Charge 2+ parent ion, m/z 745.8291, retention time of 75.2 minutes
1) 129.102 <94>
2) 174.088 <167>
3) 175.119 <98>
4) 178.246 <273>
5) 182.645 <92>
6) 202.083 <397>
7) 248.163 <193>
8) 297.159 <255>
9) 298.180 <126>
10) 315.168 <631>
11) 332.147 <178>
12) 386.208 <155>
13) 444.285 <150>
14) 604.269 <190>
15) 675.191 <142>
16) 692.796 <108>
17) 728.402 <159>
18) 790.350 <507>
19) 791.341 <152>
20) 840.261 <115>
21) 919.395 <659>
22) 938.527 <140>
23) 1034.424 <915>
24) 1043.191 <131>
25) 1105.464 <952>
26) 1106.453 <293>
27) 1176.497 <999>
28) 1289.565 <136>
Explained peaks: y1 +R at 175.12, y5 at 604.27, y6 +W at 790.35, y7 +E at 919.40, y8 +N[+0.9840] at 1034.42, y9 +A at 1105.46, y10 +A at 1176.50, b2 +NS at 202.08, b3 +L at 315.17, b4 +A at 386.21, b3-18 at 297.16, a2 at 174.09
Assignment: NSLAAN[+0.9840]EWGNEER
Certainty: very high, 99%
Chemical formula: C61H91N19O25
Monoisotopic mass: 1489.6433 Da
Precursor mass error: +0.2 ppm
Intensity explained: 70%
Cleavages seen: 8 of 12
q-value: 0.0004
Organism: Caenorhabditis elegans
Stretches of unproven order: N1-S2, G9-E12

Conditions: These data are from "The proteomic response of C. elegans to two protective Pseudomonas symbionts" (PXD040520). organism=Caenorhabditis elegans. Sample details: material: whole body; genotype: wild type; treatment: Pseudomonas lurida MYb11; time: 12 h post L4 (young adult); medium: peptone-free medium plates. Protease: trypsin. Which instrument and fragmentation? Orbitrap Fusion Lumos and HCD.